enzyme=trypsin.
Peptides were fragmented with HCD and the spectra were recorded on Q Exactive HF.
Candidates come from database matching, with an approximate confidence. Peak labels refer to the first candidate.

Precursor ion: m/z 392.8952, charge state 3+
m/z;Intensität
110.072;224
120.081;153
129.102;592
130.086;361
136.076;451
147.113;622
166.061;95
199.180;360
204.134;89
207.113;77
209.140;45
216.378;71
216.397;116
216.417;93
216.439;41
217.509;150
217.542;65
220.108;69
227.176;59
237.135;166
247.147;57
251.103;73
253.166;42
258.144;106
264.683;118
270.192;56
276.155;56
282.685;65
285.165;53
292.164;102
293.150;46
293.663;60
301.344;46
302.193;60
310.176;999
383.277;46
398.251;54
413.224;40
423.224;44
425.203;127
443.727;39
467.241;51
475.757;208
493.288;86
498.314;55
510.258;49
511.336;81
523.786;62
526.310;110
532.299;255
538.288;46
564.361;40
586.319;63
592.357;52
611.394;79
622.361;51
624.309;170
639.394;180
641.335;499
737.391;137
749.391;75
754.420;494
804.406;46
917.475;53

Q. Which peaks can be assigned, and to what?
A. [(147.113, "y1"), (310.176, "y2"), (425.203, "y3"), (538.288, "y4"), (475.757, "y7++"), (532.299, "y8++"), (227.176, "b2"), (383.277, "b3"), (511.336, "b4"), (639.394, "b5"), (129.102, "y1-H2O"), (130.086, "y1-NH3"), (292.164, "y2-H2O"), (293.150, "y2-NH3"), (467.241, "y7-NH3++"), (523.786, "y8-NH3++"), (199.180, "a2"), (270.192, "IR internal"), (285.165, "RQ internal"), (398.251, "IRQ internal"), (413.224, "RQQ internal"), (526.310, "IRQQ internal"), (136.076, "Imm-Y")]

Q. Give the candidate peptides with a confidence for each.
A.
1. LIRQQIDYK (0.99)

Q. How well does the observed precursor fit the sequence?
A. By calculation the m/z is 392.8960, which means an error of -2.1 ppm.